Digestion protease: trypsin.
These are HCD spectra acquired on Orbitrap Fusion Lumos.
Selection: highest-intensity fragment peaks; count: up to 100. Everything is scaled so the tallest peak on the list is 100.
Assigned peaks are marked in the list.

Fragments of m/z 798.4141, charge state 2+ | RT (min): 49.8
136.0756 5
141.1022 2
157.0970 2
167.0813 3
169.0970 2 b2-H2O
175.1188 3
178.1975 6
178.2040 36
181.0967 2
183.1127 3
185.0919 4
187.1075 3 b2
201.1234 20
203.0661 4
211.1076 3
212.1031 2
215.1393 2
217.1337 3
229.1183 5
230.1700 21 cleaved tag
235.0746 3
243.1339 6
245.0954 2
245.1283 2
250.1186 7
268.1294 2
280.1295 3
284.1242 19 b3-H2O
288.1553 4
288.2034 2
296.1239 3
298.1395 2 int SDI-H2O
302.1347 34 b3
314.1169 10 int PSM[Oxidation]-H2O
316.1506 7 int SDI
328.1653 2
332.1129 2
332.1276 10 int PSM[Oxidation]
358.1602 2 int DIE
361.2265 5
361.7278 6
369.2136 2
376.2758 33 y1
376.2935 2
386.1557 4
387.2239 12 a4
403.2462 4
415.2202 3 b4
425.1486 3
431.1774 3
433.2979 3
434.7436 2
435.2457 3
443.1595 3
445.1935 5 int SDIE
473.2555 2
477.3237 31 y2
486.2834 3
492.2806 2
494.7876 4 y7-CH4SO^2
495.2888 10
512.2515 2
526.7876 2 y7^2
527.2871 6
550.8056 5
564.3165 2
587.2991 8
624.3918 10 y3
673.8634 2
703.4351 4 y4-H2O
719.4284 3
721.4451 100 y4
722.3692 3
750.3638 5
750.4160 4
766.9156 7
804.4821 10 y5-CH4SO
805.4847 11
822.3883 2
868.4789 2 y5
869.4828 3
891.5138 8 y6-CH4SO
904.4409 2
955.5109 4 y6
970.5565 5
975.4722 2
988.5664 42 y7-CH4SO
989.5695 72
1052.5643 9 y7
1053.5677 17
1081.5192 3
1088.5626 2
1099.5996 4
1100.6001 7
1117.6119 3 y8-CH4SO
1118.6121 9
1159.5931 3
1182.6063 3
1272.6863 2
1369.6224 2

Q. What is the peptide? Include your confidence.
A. VSDIEPSM[Oxidation]PFTK[TMT6plex], secure

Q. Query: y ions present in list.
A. y1, y2, y3, y4, y5, y6 and y7.

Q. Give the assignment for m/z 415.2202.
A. The signal at m/z 415.2202 corresponds to b4, namely the first 4 residues (VSDI), charge 1+.

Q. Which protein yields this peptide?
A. Presequence protease, mitochondrial (Pitrm1, Q8K411), residues 562 to 573.